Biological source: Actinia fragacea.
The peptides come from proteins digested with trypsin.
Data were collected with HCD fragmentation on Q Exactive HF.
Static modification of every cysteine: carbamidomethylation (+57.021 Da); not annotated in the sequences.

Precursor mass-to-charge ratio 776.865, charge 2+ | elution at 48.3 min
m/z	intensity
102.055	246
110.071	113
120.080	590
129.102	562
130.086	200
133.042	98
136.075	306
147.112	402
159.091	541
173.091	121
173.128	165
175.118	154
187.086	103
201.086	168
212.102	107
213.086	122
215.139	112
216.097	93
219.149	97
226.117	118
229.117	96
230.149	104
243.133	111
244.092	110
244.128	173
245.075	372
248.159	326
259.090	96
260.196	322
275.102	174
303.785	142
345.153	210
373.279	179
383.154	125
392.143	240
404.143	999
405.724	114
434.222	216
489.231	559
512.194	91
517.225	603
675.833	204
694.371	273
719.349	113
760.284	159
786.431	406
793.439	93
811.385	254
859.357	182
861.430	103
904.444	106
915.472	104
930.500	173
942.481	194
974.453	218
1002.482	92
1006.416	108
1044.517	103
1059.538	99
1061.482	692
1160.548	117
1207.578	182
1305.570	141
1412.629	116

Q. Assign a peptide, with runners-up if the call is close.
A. DSSGFEHVFLGETK - firm, 99%

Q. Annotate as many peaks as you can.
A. 102.055 = E immonium, 110.071 = H immonium, 120.080 = F immonium, 129.102 = y1-H2O, 130.086 = y1-NH3, 147.112 = y1, 230.149 = y2-H2O, 248.159 = y2, 434.222 = y4, 675.833 = y12^2, 694.371 = y6, 719.349 = y13^2, 760.284 = b7, 793.439 = y7, 859.357 = b8, 930.500 = y8, 1006.416 = b9, 1059.538 = y9, 1305.570 = b12

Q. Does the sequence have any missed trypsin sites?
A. Missed cleavages: none.

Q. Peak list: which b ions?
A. b7, b8, b9 and b12.

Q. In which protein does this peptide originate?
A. Uridylate-specific endoribonuclease (LOC116303178, A0A6P8INY2, Actinia tenebrosa), residues 165 to 178.

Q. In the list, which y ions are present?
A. y1, y2, y4, y6, y7, y8, y9, y12 and y13.